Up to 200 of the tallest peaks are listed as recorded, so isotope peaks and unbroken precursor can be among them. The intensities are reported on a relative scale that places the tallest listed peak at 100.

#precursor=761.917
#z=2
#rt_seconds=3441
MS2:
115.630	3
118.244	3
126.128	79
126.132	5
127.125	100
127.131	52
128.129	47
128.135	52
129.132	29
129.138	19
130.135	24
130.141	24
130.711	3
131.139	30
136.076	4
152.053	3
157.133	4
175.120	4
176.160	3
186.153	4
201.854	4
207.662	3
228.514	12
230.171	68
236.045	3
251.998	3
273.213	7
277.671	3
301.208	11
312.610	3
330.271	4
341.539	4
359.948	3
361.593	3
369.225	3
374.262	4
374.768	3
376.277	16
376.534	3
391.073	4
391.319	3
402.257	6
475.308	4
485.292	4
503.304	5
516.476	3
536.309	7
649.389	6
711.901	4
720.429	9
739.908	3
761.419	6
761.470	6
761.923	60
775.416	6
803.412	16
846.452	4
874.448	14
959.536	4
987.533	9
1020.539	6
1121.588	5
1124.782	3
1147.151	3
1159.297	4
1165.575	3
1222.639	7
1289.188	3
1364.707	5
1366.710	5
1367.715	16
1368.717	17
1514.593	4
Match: [TMT6plex]-ATTGGGEALC[Carbamidomethyl]K[TMT6plex]
Certainty: 99%
Other contenders: -
Modifications: a TMT 6/10/11-plex tag on the N-terminus, carbamidomethylation on C10 and a TMT 6/10/11-plex tag on K11
Molecular formula: C58[13C]8H113N15[15N]2O21S
Calculated monoisotopic mass: 1521.8227 Da
Bond coverage: 7 of 10
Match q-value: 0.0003
From protein: Cytosolic Fe-S cluster assembly factor NBP35 (NBP35, P52920)
Species: Saccharomyces cerevisiae
Fragment ions: 376.277 [y(1)], 536.309 [y(2)], 649.389 [y(3)], 720.429 [y(4)], 1020.539 [y(8)], 1121.588 [y(9)], 1222.639 [y(10)], 301.208 [b(1)], 402.257 [b(2)], 503.304 [b(3)], 803.412 [b(7)], 874.448 [b(8)], 987.533 [b(9)], 485.292 [b(3)-H2O], 273.213 [a(1)], 374.262 [a(2)], 475.308 [a(3)], 775.416 [a(7)], 846.452 [a(8)], 959.536 [a(9)], 761.923 [parent 2+], 230.171 [tag ion], 126.128 [reporter], 126.132 [reporter], 127.125 [reporter], 127.131 [reporter], 128.129 [reporter], 128.135 [reporter], 129.132 [reporter], 129.138 [reporter], 130.135 [reporter], 130.141 [reporter], 131.139 [reporter]

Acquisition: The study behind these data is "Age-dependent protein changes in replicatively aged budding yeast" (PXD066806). The material is from Saccharomyces cerevisiae. Experimental condition: strain: BY4743 (diploid); material: isolated nuclei. Enzyme used for proteolysis: trypsin. Instrument used: Q Exactive.